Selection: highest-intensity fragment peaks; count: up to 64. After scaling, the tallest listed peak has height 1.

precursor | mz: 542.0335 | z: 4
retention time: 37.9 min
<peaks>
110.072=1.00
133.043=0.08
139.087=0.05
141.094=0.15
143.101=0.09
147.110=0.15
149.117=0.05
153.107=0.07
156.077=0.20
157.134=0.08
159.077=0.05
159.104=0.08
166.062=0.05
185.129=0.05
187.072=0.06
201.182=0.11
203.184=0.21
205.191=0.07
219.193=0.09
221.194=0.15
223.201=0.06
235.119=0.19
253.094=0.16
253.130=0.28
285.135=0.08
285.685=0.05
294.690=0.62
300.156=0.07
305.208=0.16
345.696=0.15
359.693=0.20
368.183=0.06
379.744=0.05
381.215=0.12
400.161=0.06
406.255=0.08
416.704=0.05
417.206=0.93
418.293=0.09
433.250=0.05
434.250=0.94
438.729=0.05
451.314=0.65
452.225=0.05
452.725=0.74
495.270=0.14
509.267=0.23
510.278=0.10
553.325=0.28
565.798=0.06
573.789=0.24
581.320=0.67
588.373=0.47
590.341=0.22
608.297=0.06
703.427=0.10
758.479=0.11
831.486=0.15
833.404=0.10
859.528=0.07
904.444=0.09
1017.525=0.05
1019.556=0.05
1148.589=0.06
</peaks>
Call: [iTRAQ8plex]-EFHDAIEC[Carbamidomethyl]TGIHK[iTRAQ8plex]
Probability: 0.99
Competing matches: none
Modified residues: an iTRAQ 8-plex tag on the N-terminus, carbamidomethylation on C8 and an iTRAQ 8-plex tag on K13
Elemental formula: C81[13C]14H149N25[15N]2O28S
Precursor mass error: -6.8 ppm
Share of listed intensity explained: 71%
Backbone bonds with an ion: 11 of 12
Assignments:
immonium H	110.072
immonium C(cam)	133.043
internal-AI-CO	157.134
internal-TG	159.077
internal-AI	185.129
internal-DA	187.072
internal-HD	253.094
internal-FH	285.135
y2++	294.690
internal-DAI	300.156
b3++	359.693
y4++	379.744
internal-FHD	400.161
a1	406.255
b4++	417.206
b1	434.250
y1	451.314
b5++	452.725
b6++	509.267
y6++	510.278
a2	553.325
y7-H2O++	565.798
b7++	573.789
b2	581.320
y2	588.373
y4	758.479
b4	833.404
y5	859.528
b5	904.444
b6	1017.525
y6	1019.556
y7	1148.589

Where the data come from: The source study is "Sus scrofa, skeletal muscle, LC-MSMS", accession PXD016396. Organism of origin: Sus scrofa domesticus. Conditions of this sample: run type: fraction series; strain: Duroc x Landrace x Large White crossbred; material: longissimus dorsi skeletal muscle; multiplexed diets: control (1.31% lysine), lysine deficiency (0.83% lysine), lysine rescue, pooled reference; fraction: 10. Proteolysis was carried out with trypsin. The measurements used Orbitrap Fusion as the mass spectrometer and HCD for fragmentation.